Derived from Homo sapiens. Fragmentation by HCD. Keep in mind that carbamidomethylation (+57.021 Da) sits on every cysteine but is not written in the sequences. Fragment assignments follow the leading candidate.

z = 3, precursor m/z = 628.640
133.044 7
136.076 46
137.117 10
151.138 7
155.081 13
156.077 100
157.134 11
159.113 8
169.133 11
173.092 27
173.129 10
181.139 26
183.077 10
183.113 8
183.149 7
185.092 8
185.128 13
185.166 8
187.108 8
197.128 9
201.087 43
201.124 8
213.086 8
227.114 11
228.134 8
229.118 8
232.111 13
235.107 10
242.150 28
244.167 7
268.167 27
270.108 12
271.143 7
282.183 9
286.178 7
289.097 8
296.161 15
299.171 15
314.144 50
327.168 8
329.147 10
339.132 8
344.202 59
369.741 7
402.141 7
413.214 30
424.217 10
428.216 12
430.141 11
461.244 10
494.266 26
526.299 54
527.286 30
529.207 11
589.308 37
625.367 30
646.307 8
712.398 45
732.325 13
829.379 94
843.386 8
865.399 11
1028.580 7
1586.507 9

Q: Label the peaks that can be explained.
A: [(156.077, "y1 +H"), (227.114, "y2 +A"), (314.144, "y3 +S"), (413.214, "y4 +V"), (526.299, "y5 +L"), (625.367, "y6 +V"), (712.398, "y7 +S"), (201.087, "b2 +EA"), (183.077, "b2-18"), (296.161, "b3-18"), (424.217, "b4-18"), (173.092, "a2"), (286.178, "a3"), (329.147, "int. VDN"), (133.044, "imm C(cam)")]

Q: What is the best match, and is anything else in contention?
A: EAIQCVDNNQSVLVSAH (confident, 99%)

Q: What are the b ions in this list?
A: b2.